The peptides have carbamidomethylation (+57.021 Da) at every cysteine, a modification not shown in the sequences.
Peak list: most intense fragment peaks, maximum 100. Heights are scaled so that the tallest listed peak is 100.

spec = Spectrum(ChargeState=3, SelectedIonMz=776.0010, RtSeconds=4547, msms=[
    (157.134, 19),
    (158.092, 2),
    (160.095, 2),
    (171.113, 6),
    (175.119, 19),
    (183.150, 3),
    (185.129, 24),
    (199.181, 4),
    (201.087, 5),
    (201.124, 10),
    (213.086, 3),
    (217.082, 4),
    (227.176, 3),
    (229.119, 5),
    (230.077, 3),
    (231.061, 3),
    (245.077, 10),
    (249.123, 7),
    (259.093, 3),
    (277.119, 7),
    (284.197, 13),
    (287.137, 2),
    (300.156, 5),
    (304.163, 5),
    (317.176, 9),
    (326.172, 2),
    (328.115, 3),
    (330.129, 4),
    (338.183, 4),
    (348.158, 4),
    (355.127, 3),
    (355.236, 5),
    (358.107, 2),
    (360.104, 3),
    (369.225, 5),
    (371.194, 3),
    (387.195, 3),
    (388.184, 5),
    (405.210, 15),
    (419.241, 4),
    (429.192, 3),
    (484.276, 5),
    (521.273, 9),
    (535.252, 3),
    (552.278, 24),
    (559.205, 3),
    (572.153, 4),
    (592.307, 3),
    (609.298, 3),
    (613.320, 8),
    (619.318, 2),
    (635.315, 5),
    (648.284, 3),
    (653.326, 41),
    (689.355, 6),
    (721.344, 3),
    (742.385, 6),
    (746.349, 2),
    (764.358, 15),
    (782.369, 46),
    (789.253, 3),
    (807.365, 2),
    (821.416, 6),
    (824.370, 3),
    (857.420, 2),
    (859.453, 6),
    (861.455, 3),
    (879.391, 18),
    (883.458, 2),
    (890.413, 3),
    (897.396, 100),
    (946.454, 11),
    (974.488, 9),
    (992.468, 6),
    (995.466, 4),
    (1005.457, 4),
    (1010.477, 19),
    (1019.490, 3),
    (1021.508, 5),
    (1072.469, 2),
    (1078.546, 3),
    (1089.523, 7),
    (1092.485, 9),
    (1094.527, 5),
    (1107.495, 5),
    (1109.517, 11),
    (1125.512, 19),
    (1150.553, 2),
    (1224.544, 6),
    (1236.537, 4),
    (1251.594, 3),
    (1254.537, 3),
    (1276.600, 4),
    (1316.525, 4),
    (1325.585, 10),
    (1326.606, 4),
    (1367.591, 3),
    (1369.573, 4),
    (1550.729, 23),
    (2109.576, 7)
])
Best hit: AIVAEENDDDEDIDETFTER
Conf.: high, 99%
Molecular formula: C95H144N24O44
Theoretical neutral mass: 2324.9768 Da
Precursor error: +1.9 ppm
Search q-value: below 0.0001
Measured neutral mass: 2324.981 Da
Peaks accounted for:
y7	897.396
y6	782.369
y5	653.326
y4	552.278
b2	185.129
y1	175.119
y8	1010.477
a2	157.134
y9	1125.512
y7-H2O	879.391
y6-H2O	764.358
y3	405.210
b3	284.197
internal DE	245.077
internal DI-CO	201.124
b6	613.320
internal TF	249.123
y8-H2O	992.468
internal VA	171.113
internal VAE	300.156
b4	355.236
y3-NH3	388.184
y2	304.163
internal AE	201.087
y9-H2O	1107.495
b5	484.276
y5-H2O	635.315
internal DI	229.119
internal AEE	330.129
b12	1316.525
y10-H2O	1236.537
internal DE-CO	217.082
y11	1369.573
internal DDE	360.104
y4-NH3	535.252
internal DD	231.061
internal ND	230.077
y3-H2O	387.195
internal EE	259.093
y2-NH3	287.137
y1-NH3	158.092

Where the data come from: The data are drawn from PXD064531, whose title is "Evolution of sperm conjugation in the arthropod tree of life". The study traces how sperm conjugation evolved across arthropods and uses comparative proteomics of spermatostyles (sperm conjugate structures) from true bugs to test for molecular convergence with beetles. Spermatostyles pooled from several males were prepared in two replicate samples per species, each split into four gel slices. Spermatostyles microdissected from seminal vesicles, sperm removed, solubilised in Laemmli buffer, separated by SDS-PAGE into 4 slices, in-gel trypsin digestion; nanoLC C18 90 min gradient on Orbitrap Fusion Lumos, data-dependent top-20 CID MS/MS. Sample conditions: organism: Cuerna striata; material: spermatostyles (pooled from several males); extract: SDS-PAGE gel slice, in-gel tryptic digest; fraction: gel slice 4. The peptides result from digestion with trypsin. The experiment used Orbitrap Fusion Lumos as its mass spectrometer.